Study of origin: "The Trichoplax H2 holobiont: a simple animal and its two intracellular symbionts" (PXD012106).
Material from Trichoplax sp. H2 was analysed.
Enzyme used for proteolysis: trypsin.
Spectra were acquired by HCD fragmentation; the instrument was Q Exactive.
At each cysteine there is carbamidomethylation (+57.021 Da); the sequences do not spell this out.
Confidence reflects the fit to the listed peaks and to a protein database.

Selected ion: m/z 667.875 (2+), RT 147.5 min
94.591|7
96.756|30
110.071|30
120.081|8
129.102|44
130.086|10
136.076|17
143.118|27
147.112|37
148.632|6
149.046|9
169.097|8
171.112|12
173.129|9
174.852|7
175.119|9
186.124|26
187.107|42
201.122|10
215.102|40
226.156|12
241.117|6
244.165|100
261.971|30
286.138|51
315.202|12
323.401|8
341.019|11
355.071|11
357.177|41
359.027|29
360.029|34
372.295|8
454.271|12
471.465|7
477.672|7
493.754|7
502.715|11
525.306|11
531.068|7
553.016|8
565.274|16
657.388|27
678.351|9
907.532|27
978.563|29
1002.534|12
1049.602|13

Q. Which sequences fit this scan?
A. DVAAAHIAGLTAPK
Match confidence: high

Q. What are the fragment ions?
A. y1 +K = 147.112, y2 +P = 244.165, y3 +A = 315.202, y7 = 657.388, y9 +HI = 907.532, y9^2 = 454.271, y10 +A = 978.563, y11 +A = 1049.602, y11^2 = 525.306, b2 +DV = 215.102, b3 +A = 286.138, b4 +A = 357.177, b6 +AH = 565.274, b7 +I = 678.351, y1-H2O = 129.102, y1-NH3 = 130.086, y2-H2O = 226.156, b11-H2O = 1002.534, a2 = 187.107, int VA-CO = 143.118, int AP = 169.097, int VA = 171.112, Imm-H = 110.071

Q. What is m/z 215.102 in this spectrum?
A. m/z 215.102 is b2: the first 2 residues (DV), charge 1+.